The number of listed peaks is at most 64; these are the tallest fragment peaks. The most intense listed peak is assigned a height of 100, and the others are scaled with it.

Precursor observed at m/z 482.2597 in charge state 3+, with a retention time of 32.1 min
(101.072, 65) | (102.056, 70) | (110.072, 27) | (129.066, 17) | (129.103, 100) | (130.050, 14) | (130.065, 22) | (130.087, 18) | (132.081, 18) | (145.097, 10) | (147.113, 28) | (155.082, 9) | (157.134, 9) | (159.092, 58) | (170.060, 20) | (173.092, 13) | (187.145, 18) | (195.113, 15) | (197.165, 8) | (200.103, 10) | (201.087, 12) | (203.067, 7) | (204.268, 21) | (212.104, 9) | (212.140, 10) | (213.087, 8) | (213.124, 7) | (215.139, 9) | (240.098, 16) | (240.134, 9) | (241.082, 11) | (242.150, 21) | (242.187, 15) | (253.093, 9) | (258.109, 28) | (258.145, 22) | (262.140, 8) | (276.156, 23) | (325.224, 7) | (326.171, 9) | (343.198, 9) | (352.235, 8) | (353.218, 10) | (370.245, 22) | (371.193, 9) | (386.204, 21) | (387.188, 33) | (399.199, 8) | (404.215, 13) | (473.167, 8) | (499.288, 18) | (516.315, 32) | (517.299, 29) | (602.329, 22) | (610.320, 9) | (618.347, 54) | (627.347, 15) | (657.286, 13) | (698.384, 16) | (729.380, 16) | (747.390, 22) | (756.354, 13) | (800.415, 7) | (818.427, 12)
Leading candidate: KLQEQAETLQEK
Est. probability: 99%
Could also be: n/a
Mods: none; Chemical formula: C61H105N17O23; Bonds covered: 10 of 11; Measured neutral mass: 1443.757 Da; Order not shown by the fragments: K1-L2
Ion assignments:
  147.113 y1
  276.156 y2
  404.215 y3
  517.299 y4
  618.347 y5
  747.390 y6
  818.427 y7
  242.187 b2
  370.245 b3
  499.288 b4
  627.347 b5
  698.384 b6
  129.103 y1-H2O
  130.087 y1-NH3
  258.145 y2-H2O
  386.204 y3-H2O
  387.188 y3-NH3
  729.380 y6-H2O
  800.415 y7-H2O
  352.235 b3-H2O
  353.218 b3-NH3
  610.320 b5-NH3
  343.198 internal-TLQ
  371.193 internal-LQE
  101.072 immonium Q
  102.056 immonium E

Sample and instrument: Enzyme used for proteolysis: trypsin. Which instrument? Q Exactive.